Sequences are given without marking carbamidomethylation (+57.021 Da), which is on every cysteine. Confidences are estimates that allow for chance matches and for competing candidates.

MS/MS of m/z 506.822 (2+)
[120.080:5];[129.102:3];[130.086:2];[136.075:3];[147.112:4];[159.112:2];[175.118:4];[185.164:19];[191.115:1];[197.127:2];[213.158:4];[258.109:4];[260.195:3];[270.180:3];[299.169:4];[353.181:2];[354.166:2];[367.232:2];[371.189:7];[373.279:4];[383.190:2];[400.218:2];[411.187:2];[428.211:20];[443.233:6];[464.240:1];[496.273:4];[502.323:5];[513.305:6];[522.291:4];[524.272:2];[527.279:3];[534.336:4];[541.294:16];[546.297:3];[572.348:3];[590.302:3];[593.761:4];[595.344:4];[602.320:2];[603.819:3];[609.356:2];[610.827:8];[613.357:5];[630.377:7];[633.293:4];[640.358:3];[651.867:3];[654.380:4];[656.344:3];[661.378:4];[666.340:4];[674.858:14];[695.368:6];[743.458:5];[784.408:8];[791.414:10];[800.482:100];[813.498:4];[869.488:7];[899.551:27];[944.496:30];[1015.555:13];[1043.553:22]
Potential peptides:
#1 IVGIQELLK, probability 0.99
PTMs: none
Formula: C47H85N11O13
Calculated mass: 1011.6328 Da
Share of listed intensity explained: 48%
Bond coverage: 8 of 8
Order taken from the database: none
Fragment matches:
800.482	y7
899.551	y8
428.211	internal-GIQE
185.164	a2
630.377	y5
371.189	internal-IQE
502.323	y4
613.357	y5-NH3
743.458	y6
299.169	internal-GIQ
373.279	y3
213.158	b2
147.112	y1
260.195	y2
640.358	b6
270.180	b3
129.102	y1-H2O
130.086	y1-NH3
353.181	internal-IQE-H2O

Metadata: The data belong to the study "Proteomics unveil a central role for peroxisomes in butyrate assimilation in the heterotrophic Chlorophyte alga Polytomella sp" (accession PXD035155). Sample organism: Polytomella sp. SAG 198.80. Protein cleavage by trypsin. MS/MS acquired on Q Exactive HF.